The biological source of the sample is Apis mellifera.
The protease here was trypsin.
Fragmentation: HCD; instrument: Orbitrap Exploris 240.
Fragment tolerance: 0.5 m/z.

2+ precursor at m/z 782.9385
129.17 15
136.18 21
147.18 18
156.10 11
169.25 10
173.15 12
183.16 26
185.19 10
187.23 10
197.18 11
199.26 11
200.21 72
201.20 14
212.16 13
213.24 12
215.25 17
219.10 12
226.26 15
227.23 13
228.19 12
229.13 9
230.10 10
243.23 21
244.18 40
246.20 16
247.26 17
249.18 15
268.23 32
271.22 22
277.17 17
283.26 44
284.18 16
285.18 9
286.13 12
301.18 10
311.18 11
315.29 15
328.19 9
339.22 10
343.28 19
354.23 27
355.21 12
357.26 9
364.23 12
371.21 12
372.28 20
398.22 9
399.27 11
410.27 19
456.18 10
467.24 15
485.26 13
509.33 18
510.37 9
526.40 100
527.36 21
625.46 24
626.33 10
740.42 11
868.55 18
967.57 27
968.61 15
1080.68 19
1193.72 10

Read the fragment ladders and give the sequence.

A neutral mass of 1563.862 Da follows from the precursor at m/z 782.9385 with charge 2+.

The y-ion series, read from the C-terminus, with a start of 19.018 (water plus a proton):
y1 147.18: +128.16 = K/Q
y2 244.18: +97.00 = P
y3 315.29: +71.11 = A
y5 526.40: +211.11 = maybe N + P; order not shown
y6 625.46: +99.06 = V
y7 740.42: +114.96 = D
y8 868.55: +128.13 = K/Q
y9 967.57: +99.02 = V
y10 1080.68: +113.11 = L/I
y11 1193.72: +113.04 = L/I
Mass difference, last y ion to MH+: 371.15 = a stretch that the mass alone does not identify

We read the b series from the N-terminus, starting from a proton (1.007):
b2 200.21: +199.20 = maybe A + K/Q; order not shown
b3 271.22: +71.01 = A
b4 372.28: +101.06 = T
b5 485.26: +112.98 = L/I

Reading, N- to C-terminus: <199.20>ATLLV(K/Q)DV<211.11>AP(K/Q) (unresolved stretches are given as masses). Each L may be isoleucine.

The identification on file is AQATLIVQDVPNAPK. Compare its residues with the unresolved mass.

AQ accounts for the 199.20 gap (calc. 199.096).
PN accounts for the 211.11 gap (calc. 211.096).
Total: 1563.862 Da calculated, 1563.862 Da from the precursor.

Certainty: very high
What each peak is: 129.17 -> y1-H2O, 147.18 -> y1, 183.16 -> b2-NH3, 200.21 -> b2, 226.26 -> y2-H2O, 243.23 -> a3, 244.18 -> y2, 271.22 -> b3, 315.29 -> y3, 354.23 -> b4-H2O, 372.28 -> b4, 467.24 -> b5-H2O, 485.26 -> b5, 509.33 -> y5-NH3, 526.40 -> y5, 527.36 -> y5 isotope, 625.46 -> y6, 626.33 -> y6 isotope, 740.42 -> y7, 868.55 -> y8, 967.57 -> y9, 968.61 -> y9 isotope, 1080.68 -> y10, 1193.72 -> y11